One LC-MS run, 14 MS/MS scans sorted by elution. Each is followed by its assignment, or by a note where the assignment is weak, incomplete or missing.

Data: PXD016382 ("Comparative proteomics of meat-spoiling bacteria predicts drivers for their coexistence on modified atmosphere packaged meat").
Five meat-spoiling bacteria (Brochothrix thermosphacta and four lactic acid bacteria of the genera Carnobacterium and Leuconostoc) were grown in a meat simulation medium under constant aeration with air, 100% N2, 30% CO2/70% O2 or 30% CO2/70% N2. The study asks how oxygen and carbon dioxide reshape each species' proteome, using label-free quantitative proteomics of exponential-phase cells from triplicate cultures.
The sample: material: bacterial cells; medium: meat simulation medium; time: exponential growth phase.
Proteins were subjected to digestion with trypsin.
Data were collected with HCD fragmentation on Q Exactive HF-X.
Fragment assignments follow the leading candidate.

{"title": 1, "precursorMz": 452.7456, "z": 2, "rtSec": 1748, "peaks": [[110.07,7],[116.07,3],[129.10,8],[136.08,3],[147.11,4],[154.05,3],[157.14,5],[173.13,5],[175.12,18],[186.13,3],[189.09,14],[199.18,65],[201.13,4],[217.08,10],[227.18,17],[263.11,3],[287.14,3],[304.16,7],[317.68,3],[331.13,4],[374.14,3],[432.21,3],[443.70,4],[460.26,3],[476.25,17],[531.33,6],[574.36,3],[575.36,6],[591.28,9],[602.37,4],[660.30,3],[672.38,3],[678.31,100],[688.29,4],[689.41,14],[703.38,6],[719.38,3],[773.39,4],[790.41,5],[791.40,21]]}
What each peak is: y1 175.12, y2 304.16, y4 476.25, y5 591.28, y6 678.31, y7 791.40, b2 227.18, y2-NH3 287.14, y6-H2O 660.30, y7-H2O 773.39, a2 199.18, internal-LS-CO 173.13, internal-DT-CO 189.09, internal-LS 201.13, internal-DT 217.08
Rank 1: LLSDTAER (prob. 99%)

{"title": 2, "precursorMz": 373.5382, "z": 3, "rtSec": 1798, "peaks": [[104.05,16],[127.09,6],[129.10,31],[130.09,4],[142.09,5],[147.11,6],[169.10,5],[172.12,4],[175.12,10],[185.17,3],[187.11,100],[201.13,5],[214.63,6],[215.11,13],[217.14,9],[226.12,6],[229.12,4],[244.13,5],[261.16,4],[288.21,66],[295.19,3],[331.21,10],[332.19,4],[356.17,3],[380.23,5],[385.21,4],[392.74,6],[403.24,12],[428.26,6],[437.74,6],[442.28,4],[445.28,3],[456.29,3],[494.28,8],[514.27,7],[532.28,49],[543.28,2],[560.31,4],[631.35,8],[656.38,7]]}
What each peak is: y1 147.11, y2 261.16, y3 332.19, y4 445.28, y5 560.31, y6 631.35, y7++ 380.23, y8++ 437.74, y9++ 494.28, y1-H2O 129.10, y1-NH3 130.09, y2-NH3 244.13, y4-NH3++ 214.63, y5-NH3 543.28, a2 217.14, immonium M 104.05
Rank 1: MLDKADIANK (prob. 99%)

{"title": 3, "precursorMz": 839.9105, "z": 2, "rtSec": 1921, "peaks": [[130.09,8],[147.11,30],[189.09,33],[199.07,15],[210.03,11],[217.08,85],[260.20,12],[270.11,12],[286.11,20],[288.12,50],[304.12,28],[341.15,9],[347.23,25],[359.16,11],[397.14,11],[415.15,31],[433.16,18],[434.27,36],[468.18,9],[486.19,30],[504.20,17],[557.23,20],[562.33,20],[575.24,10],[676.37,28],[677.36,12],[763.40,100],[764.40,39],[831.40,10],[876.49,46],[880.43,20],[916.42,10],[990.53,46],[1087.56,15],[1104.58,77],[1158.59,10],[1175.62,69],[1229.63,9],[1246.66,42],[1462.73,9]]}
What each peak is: y1 147.11, y2 260.20, y3 347.23, y4 434.27, y5 562.33, y6 676.37, y7 763.40, y8 876.49, y9 990.53, y10 1104.58, y11 1175.62, y12 1246.66, y14 1462.73, b2 217.08, b3 304.12, b4 433.16, b5 504.20, b6 575.24, b9 916.42, y1-NH3 130.09, y10-NH3 1087.56, y11-NH3 1158.59, y12-NH3 1229.63, b2-H2O 199.07, b3-H2O 286.11, b4-H2O 415.15, b5-H2O 486.19, b6-H2O 557.23, a2 189.09, precursor-NH3++ 831.40, internal-SEA-H2O 270.11, internal-SEA 288.12, internal-SEAA 359.16
Rank 1: SESEAANNLSNQSSLK (prob. 99%)

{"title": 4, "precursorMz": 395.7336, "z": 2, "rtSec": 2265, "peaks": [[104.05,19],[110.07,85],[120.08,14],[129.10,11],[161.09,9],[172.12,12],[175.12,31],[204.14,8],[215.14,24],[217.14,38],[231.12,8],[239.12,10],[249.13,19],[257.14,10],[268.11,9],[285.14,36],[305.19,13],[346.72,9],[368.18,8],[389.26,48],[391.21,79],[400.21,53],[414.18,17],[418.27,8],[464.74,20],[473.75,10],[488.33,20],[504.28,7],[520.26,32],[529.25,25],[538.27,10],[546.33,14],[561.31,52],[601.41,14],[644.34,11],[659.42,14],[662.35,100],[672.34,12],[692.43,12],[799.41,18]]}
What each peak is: y2 204.14, y3 305.19, y4 418.27, y5 546.33, y6 659.42, y1-H2O 129.10, a2 217.14, immonium M 104.05
Rank 1: MLQLTGK (prob. 90%)

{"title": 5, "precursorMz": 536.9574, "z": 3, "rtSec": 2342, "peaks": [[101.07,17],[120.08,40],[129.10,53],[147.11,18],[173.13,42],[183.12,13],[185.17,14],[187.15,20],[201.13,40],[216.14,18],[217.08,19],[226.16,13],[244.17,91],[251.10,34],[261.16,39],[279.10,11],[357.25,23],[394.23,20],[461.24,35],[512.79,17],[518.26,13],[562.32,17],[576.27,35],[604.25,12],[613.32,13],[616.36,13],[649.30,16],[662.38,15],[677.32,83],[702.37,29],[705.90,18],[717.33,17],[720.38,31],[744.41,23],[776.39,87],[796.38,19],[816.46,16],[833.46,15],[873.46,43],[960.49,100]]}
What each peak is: y1 147.11, y2 261.16, y4 461.24, y5 576.27, y6 677.32, y7 776.39, b2 216.14, b6 720.38, b7 833.46, y1-H2O 129.10, b6-H2O 702.37, immonium Q 101.07, immonium F 120.08
Rank 1: SKQFQTIVTDAENK (prob. 90%)

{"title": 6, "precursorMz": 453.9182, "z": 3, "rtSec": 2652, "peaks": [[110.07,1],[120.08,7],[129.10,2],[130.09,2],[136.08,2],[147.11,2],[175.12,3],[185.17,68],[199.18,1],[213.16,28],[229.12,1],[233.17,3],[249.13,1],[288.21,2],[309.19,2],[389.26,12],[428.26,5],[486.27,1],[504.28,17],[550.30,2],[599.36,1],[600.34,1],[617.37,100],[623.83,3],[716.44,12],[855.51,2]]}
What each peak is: y1 147.11, y7 855.51, y7++ 428.26, y9++ 550.30, y10++ 623.83, y1-H2O 129.10, y1-NH3 130.09, a2 233.17, immonium F 120.08
Rank 1: LFEDPDRLNLK (prob. 90%)

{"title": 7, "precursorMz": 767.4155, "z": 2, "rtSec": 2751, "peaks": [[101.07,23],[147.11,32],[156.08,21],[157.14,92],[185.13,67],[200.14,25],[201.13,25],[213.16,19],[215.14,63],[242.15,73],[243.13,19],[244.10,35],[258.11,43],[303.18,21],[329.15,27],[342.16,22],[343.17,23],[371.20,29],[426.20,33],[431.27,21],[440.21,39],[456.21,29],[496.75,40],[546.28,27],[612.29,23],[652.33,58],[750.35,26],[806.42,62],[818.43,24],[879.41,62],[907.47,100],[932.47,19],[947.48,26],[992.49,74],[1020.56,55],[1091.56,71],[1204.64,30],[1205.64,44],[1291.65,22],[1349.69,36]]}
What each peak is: y1 147.11, y8 806.42, y9 907.47, y10 1020.56, y12 1205.64, y14 1349.69, b2 185.13, b3 242.15, a2 157.14, immonium Q 101.07
Rank 1: AIGSGQLTGNGFGNLK (prob. 90%)

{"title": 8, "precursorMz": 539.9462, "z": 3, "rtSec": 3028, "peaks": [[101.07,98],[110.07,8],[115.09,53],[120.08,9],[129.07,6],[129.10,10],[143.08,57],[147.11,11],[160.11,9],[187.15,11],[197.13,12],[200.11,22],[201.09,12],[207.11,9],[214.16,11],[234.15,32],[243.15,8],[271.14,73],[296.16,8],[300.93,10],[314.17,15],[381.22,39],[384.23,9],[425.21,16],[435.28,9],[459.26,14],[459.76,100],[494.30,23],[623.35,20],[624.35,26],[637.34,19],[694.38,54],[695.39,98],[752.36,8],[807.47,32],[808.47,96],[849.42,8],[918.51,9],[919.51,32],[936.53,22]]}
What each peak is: y3 435.28, y5 637.34, y6 752.36, y7 849.42, y7++ 425.21, immonium H 110.07, immonium F 120.08
Rank 1: GTIVHFNPDSDIFR (prob. 90%)
Probable second peptide in the scan: AAQLAEIFSK [z=2] - b2 143.08, y1 147.11, y2 234.15, b3 271.14, y3 381.22, b4 384.23, y4 494.30, y5 623.35, y6 694.38, y7 807.47

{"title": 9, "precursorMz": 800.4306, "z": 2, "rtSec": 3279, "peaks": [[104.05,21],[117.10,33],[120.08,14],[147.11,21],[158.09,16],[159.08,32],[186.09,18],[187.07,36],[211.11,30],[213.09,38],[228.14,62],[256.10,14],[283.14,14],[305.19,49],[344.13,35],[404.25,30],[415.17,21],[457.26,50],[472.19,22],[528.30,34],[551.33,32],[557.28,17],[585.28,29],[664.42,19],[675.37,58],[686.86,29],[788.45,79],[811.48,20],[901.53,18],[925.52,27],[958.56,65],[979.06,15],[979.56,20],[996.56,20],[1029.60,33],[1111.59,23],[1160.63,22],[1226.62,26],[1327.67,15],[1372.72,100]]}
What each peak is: y4 457.26, y5 528.30, y6 675.37, y7 788.45, y8 901.53, y9 958.56, y10 1029.60, y11 1160.63, y13 1372.72, y13++ 686.86, b2 228.14, y1-NH3 158.09, b2-NH3 211.11, internal-PD 213.09, internal-PGQ 283.14, internal-PDM 344.13, internal-PDMA 415.17, internal-QPDM 472.19, internal-PDMAGI 585.28, immonium M 104.05, immonium F 120.08
Rank 1: VQPDMAGIIFAPGQR (prob. 99%)
Probable second peptide in the scan: NASTDDANFLFVGTK [z=2] - y1 147.11, b2 186.09, y3 305.19, y4 404.25, y5 551.33, y7 811.48, y8 925.52, y9 996.56, y10 1111.59, y11 1226.62, y12 1327.67

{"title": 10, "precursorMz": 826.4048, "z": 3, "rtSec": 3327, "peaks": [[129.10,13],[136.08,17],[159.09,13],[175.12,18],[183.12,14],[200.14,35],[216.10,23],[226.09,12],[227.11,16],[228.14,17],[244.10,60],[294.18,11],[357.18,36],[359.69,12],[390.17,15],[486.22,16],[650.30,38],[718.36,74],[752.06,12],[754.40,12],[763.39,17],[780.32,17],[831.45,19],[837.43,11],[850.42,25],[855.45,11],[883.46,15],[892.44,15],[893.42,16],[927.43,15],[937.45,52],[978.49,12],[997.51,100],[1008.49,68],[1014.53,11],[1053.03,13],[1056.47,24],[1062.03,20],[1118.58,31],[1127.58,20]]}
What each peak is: y1 175.12, y5 650.30, y6 763.39, y7 850.42, y8 937.45, y9 1008.49, b8 927.43, immonium W 159.09
Rank 1: WGKDEPDVLNDSIASSLSEMQR (prob. 90%)
Probable second peptide in the scan: NELEPLASVDKNIYLMDETER [z=3] - b2 244.10, b3 357.18, b4 486.22, y6 780.32, y7 893.42

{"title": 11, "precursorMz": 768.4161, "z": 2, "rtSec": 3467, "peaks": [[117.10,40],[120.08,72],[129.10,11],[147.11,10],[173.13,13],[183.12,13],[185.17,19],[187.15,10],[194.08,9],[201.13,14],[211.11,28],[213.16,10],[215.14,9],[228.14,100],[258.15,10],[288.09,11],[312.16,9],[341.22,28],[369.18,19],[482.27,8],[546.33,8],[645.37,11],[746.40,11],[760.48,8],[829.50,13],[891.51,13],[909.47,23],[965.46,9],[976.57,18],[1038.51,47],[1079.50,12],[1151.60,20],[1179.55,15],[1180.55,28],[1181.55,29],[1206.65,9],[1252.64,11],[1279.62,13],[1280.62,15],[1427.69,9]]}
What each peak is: y6 546.33, y9 891.51, y12 1206.65, b2 201.13, b2-H2O 183.12, b3-H2O 312.16, a2 173.13
Rank 1: VTESDIMTLATGGKI (prob. 90%)

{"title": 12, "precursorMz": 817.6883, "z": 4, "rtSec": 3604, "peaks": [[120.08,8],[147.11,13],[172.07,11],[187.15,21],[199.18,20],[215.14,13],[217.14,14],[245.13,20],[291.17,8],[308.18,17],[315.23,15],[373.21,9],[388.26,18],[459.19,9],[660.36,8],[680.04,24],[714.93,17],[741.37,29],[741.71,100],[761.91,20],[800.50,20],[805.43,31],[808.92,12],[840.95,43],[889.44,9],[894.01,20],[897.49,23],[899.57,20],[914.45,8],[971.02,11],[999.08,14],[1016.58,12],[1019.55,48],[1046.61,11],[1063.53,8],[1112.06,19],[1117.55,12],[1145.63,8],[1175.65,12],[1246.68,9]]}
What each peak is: y14++ 761.91, y15++ 805.43, y16++ 840.95, y17++ 897.49, y18++ 971.02, y19++ 1019.55, y19+++ 680.04, b2 215.14, b9 889.44, b11 1117.55, y12-NH3++ 660.36, a2 187.15, immonium F 120.08
Rank 1: TLSSATEAQIDLPFIASGEQGPLHLQTSLSR (prob. 90%)
Probable second peptide in the scan: GNTDAEM[Oxidation]VDALIAAVK [z=2] - y1 147.11, b2 172.07, y4 388.26, b5 459.19, y8 800.50, y9 899.57, y10 1046.61, y11 1175.65, y12 1246.68

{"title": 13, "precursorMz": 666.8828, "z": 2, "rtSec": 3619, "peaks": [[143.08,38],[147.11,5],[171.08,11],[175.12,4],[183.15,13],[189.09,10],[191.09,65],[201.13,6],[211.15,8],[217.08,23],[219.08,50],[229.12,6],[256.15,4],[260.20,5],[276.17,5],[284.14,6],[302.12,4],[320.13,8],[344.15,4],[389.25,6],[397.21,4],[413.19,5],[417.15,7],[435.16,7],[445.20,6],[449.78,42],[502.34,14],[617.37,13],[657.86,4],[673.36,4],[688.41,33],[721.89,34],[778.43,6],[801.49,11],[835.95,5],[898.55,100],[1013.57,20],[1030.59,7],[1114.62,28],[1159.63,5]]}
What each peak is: y1 147.11, y2 260.20, y3-H2O 389.25, y5-H2O 617.37, precursor-H2O++ 657.86
Rank 1: QELVEVVEFLK (prob. 55%)

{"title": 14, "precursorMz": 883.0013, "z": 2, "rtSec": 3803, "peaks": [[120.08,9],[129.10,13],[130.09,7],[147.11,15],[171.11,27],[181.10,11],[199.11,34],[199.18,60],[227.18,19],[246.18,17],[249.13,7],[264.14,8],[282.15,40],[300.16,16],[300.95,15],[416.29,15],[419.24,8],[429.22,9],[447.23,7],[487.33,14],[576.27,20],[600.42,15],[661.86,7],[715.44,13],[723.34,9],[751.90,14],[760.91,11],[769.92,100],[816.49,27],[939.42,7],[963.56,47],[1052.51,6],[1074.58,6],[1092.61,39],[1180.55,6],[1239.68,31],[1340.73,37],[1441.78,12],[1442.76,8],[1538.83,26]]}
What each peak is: y1 147.11, y2 246.18, y4 416.29, y5 487.33, y6 600.42, y7 715.44, y8 816.49, y9 963.56, y10 1092.61, y11 1239.68, y12 1340.73, y13 1441.78, y14 1538.83, y14++ 769.92, b2 227.18, y1-H2O 129.10, y1-NH3 130.09, y12-H2O++ 661.86, y14-H2O++ 760.91, a2 199.18, internal-GI 171.11, internal-PT-H2O 181.10, internal-PT 199.11, internal-TF 249.13, internal-PTT-H2O 282.15, internal-PTT 300.16, internal-PTTF 447.23, internal-PTTFE 576.27, internal-PTTFEF 723.34, immonium F 120.08
Rank 1: IIPTTFEFTDIAGIVK (prob. 99%)